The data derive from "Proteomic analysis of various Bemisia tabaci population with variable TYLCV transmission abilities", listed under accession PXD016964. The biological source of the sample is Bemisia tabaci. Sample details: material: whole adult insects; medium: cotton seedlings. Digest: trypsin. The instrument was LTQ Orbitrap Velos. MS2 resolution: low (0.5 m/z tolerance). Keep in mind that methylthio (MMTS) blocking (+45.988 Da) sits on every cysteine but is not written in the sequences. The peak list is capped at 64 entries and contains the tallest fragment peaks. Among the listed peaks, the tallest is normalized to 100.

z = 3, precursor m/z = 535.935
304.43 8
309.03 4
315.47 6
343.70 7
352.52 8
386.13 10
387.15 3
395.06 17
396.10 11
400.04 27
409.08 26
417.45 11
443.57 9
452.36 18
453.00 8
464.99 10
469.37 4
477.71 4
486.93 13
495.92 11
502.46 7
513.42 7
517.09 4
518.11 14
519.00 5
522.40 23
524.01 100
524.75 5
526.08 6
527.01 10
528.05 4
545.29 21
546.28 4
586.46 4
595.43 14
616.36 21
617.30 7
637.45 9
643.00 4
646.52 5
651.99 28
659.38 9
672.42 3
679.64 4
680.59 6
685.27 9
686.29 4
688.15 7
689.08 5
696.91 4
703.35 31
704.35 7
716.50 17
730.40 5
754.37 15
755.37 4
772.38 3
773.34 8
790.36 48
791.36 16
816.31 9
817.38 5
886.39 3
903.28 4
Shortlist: {"KADPGM(ox)SLSSAQLER": "99%"}
Elemental formula: C65H112N20O25S; Calculated mass: 1604.7828 Da; Bond coverage: 8 of 14; Taxon: Bemisia tabaci; Measured neutral mass: 1604.783 Da
Peaks accounted for: {"y8++ or b9++": 452.36, "b5": 469.37, "b10-H2O++ or y9-H2O++": 486.93, "y9++ or b10++": 495.92, "b11-H2O++": 522.40, "y4": 545.29, "y4 13C": 546.28, "b12++": 595.43, "y5": 616.36, "y5 13C": 617.30, "y12-H2O++": 637.45, "y12++": 646.52, "b13++": 651.99, "b7-H2O or y6-H2O": 685.27, "y6 or b7": 703.35, "b14++": 716.50, "y7-NH3": 773.34, "y7": 790.36, "y7 13C": 791.36, "b8": 816.31, "b8 13C": 817.38}